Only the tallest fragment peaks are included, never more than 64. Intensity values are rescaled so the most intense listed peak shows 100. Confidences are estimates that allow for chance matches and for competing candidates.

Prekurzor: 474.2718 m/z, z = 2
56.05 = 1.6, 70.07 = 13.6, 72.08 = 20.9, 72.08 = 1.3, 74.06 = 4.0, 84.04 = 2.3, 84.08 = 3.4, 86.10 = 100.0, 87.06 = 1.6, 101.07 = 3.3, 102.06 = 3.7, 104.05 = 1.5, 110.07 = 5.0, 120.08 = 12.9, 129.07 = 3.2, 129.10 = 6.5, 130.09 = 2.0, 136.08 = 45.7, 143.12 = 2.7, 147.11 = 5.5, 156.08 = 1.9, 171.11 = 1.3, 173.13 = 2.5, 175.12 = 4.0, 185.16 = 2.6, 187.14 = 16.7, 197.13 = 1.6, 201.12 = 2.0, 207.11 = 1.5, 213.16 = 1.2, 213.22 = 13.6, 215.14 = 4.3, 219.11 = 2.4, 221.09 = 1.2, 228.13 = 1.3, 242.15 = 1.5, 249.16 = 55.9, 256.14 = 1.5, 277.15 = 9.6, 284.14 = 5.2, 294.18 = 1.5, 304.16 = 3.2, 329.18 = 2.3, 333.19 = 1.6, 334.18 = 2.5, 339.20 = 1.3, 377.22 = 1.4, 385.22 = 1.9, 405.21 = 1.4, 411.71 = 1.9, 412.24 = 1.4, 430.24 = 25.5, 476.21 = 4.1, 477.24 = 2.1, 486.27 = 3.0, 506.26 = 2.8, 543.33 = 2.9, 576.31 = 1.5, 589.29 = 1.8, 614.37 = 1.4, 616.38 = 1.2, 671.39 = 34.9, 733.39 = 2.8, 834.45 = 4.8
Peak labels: L/I immonium (86.10) | a2+ (249.16) | Y immonium (136.08) | y6+ (671.39) | y3+ (430.24) | P immonium (70.07) | b2+ (277.15) | y1-H2O+ (129.10) | y1+ (147.11) | internal PW (284.14) | y7+ (834.45) | K-NH3 immonium (84.08) | internal GA-CO (101.07) | internal GA (129.07) | y4+ (543.33) | b3+ (334.18) | y1-NH3+ (130.09) | y2+ (333.19) | internal PW-CO (256.14) | internal GAL (242.15) | y3-H2O+ (412.24) | a4+ (377.22) | b4+ (405.21) | y5+ (614.37) | internal GALP (339.20) | internal YG (221.09)
Potential peptides:
* LYGALPWK	very high
Calculated monoisotopic mass: 946.5276 Da; Mass error: +1.5 ppm; Explained intensity: 70%; Cleavages seen: 7 of 7; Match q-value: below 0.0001; Protein: Glutathione hydrolase (CNAG_01026, J9VNW0); Organism: Cryptococcus neoformans

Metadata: Source species: Cryptococcus neoformans VNI. Sample details: strain: clinical isolate 2807 (VNI); material: cytoplasmic protein extract of yeast cells; medium: minimal medium. The digesting enzyme was trypsin. Instrument = Q Exactive HF.